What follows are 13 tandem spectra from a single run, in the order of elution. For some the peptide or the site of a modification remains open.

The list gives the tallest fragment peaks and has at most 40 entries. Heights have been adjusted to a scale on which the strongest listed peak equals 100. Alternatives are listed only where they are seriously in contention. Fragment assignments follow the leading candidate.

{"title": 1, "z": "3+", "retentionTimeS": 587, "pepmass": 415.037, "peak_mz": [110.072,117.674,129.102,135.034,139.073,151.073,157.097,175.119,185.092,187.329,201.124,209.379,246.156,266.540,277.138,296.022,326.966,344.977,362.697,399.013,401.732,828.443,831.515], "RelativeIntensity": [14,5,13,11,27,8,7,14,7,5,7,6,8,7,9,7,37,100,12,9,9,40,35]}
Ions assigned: none
Putative peptide: no peptide assigned
Precursor neutral mass: 1242.089 Da

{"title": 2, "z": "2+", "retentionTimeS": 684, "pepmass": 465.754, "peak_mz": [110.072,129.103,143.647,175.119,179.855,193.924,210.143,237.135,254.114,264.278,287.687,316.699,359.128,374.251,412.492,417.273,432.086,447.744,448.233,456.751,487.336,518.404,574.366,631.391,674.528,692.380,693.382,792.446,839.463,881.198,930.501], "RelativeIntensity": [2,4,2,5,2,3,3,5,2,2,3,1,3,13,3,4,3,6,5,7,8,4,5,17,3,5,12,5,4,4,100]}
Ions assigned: 374.251: y3, 487.336: y4, 574.366: y5, 287.687: y5^2+, 631.391: y6, 456.751: p-18^2+, 930.501: p
Putative peptide: SPDGSIRKA (good, 90%)
Chemical formula: C38H67N13O14 | Calculated monoisotopic mass: 929.4930 Da | Cleavages seen: 4 of 8 | Precursor neutral mass: 929.493 Da

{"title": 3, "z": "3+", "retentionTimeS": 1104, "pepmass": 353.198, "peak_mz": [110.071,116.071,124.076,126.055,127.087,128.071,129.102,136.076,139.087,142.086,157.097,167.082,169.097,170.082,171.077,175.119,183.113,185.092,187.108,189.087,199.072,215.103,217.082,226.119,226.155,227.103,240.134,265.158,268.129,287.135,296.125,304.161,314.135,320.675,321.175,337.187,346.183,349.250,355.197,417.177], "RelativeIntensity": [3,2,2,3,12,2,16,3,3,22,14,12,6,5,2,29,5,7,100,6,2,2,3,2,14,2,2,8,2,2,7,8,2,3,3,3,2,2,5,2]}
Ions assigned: none
Putative peptide: no peptide assigned
Precursor neutral mass: 1056.572 Da

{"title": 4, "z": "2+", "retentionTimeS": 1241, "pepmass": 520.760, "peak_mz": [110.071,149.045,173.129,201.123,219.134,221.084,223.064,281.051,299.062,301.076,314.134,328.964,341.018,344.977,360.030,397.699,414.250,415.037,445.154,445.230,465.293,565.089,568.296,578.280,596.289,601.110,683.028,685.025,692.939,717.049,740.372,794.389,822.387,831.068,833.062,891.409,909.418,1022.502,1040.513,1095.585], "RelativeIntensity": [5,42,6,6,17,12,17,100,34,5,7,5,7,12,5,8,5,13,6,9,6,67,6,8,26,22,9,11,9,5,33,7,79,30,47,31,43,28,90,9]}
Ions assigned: 219.134: y2, 445.230: y4, 596.289: b5, 822.387: b7, 909.418: b8, 201.123: y2-18, 578.280: b5-18, 891.409: b8-18, 568.296: a5, 794.389: a7, 1040.513: p, 314.134: internal PES, 110.071: Imm-H
Putative peptide: HRSNTPESI (fair, 75%)
Precursor neutral mass: 1039.505 Da

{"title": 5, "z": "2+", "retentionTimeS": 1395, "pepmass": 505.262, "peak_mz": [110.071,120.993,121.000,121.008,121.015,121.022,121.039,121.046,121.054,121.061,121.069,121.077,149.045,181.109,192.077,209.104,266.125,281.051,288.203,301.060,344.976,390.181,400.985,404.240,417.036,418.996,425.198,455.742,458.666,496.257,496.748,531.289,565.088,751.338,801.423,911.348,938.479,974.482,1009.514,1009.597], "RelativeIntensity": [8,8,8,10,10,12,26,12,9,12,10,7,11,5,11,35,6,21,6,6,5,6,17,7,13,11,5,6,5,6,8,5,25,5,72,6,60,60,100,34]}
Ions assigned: 288.203: y2, 531.289: y4, 801.423: y7, 938.479: y8, 209.104: b2, 266.125: b3, 181.109: a2, 496.257: p-18^2+, 496.748: p-17^2+, 1009.514: p, 110.071: Imm-H
Putative peptide: AHGNVQDRI (good, 90%)
Chemical formula: C41H68N16O14 | Calculated monoisotopic mass: 1008.5101 Da | Cleavages seen: 5 of 8 | Precursor neutral mass: 1008.509 Da

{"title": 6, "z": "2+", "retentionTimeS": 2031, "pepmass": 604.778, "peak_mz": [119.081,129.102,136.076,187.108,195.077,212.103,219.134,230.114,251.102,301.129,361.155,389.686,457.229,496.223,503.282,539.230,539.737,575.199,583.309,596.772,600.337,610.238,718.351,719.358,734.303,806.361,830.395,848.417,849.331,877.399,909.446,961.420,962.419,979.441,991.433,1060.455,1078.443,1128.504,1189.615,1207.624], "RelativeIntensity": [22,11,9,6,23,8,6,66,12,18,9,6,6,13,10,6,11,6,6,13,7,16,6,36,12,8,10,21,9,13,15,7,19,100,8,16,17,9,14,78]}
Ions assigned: 503.282: y4, 719.358: y6, 979.441: y8, 230.114: b2, 361.155: b3, 539.230: b9^2+, 830.395: y7-18, 962.419: y8-17, 212.103: b2-18
Putative peptide: TQMESEKENL (good, 90%)
Chemical formula: C48H81N13O21S | Calculated monoisotopic mass: 1207.5391 Da | Cleavages seen: 5 of 9 | Precursor neutral mass: 1207.541 Da
Likely interfering peptide: YHGDHPVANSL (2+), giving 219.134: y2, 301.129: b2, 600.337: y6, 610.238: b5, 806.361: b7, 877.399: b8, 909.446: y9, 991.433: b9

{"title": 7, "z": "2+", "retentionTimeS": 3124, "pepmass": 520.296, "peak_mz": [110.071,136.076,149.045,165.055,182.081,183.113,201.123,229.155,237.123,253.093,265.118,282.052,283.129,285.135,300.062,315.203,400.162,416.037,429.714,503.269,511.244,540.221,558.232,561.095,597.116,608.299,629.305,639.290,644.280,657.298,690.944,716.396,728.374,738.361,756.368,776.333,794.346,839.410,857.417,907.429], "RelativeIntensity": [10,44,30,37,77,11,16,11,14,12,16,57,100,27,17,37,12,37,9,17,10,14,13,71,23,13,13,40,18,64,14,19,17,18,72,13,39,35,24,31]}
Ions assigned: none
Putative peptide: no peptide assigned
Precursor neutral mass: 1038.577 Da

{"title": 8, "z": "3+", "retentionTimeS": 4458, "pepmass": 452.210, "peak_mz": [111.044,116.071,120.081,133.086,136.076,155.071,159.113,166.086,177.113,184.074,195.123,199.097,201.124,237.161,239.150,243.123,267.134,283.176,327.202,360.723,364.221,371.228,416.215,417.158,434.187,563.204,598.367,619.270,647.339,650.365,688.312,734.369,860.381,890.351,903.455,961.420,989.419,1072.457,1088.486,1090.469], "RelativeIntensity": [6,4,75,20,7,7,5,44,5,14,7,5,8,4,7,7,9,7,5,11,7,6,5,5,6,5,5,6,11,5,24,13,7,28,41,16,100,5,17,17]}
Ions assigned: none
Putative peptide: unknown
Precursor neutral mass: 1353.608 Da

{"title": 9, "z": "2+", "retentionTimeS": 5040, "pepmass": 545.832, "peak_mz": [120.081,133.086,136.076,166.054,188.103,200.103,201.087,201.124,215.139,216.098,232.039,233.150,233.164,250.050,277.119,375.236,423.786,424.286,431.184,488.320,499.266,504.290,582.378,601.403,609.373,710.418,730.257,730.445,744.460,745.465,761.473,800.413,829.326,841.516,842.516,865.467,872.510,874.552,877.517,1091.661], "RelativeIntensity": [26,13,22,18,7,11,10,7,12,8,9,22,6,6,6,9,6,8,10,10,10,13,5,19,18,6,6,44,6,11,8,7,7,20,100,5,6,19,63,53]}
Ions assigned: none
Putative peptide: unknown
Precursor neutral mass: 1089.649 Da

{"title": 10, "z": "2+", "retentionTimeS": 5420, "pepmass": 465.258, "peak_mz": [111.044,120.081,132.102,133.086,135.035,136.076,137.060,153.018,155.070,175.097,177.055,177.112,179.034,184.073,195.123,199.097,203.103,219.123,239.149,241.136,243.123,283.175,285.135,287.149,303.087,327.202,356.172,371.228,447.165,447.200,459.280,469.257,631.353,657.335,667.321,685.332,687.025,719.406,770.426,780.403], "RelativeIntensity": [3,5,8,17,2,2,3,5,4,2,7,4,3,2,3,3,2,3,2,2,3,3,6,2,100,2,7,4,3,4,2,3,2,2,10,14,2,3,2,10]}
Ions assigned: 132.102: y1, 285.135: b2, 356.172: b3, 469.257: b4, 685.332: b6, 667.321: b6-18, 780.403: b7-18, 657.335: a6, 120.081: Imm-F
Putative peptide: FHAIESLL (good, 95%)
Chemical formula: C44H68N10O12 | Calculated monoisotopic mass: 928.5018 Da | Cleavages seen: 5 of 7 | Precursor neutral mass: 928.501 Da

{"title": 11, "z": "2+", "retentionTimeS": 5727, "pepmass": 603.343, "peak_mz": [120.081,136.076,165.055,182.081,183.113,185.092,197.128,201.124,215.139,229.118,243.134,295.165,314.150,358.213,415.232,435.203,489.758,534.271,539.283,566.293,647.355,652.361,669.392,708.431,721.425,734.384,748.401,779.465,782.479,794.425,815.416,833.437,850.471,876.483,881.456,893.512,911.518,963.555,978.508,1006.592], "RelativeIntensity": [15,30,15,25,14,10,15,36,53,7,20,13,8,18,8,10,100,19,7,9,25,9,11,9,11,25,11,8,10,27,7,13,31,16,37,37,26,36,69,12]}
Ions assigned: 182.081: y1, 295.165: y2, 721.425: y6, 850.471: y7, 963.555: y8, 243.134: b2, 911.518: b8, 833.437: y7-17, 708.431: b6-18, 779.465: b7-18, 893.512: b8-18, 1006.592: b9-18, 215.139: a2, 136.076: Imm-Y
Putative peptide: ELIEKIANLY (good, 95%)
Chemical formula: C56H92N12O17 | Calculated monoisotopic mass: 1204.6703 Da | Cleavages seen: 5 of 9 | Precursor neutral mass: 1204.671 Da
Likely interfering peptide: EVPSFLVERM (2+), giving 229.118: b2, 435.203: y3, 534.271: y4, 647.355: y5, 794.425: y6, 881.456: y7, 978.508: y8

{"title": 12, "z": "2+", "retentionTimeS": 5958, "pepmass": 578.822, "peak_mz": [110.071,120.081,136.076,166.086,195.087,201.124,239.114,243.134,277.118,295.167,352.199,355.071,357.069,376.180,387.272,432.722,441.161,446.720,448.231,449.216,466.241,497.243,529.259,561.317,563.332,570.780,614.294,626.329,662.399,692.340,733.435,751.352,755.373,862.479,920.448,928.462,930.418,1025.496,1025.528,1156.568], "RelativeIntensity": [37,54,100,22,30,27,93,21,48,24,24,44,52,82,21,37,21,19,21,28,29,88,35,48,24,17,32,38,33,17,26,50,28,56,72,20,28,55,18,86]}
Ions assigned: 295.167: y2, 563.332: b6, 662.399: b7, 733.435: b8, 862.479: b9, 1025.528: b10, 110.071: Imm-H, 136.076: Imm-Y
Putative peptide: VHAAALVAEYL (good, 90%)
Chemical formula: C54H85N13O15 | Calculated monoisotopic mass: 1155.6288 Da | Cleavages seen: 5 of 10 | Precursor neutral mass: 1155.629 Da
Likely interfering peptide: THLDFHLEF (2+), giving 166.086: y1, 239.114: b2, 352.199: b3, 614.294: b5, 692.340: y5, 751.352: b6, 920.448: y7

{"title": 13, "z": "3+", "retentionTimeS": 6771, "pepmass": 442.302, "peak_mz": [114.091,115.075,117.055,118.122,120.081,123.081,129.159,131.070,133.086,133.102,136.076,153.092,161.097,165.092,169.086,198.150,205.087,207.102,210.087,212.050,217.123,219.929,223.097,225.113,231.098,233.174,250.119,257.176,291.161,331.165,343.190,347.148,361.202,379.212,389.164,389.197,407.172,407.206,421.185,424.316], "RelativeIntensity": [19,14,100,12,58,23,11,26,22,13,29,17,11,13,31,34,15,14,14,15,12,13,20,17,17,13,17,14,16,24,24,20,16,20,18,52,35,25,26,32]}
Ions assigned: none
Putative peptide: unassigned
Precursor neutral mass: 1323.884 Da

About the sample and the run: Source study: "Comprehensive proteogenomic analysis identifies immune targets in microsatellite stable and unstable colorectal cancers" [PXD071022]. The sample was obtained from Homo sapiens. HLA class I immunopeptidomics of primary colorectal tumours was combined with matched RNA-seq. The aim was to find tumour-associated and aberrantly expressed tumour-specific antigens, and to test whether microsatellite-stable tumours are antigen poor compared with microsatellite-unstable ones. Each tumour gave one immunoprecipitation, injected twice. Conditions of this sample: material: primary tumor tissue (colon); clinical group: colorectal adenocarcinoma; extract: HLA class I peptides (W6/32 immunoprecipitation). Enzyme field: none; sample not digested. These spectra were measured on Orbitrap Ascend.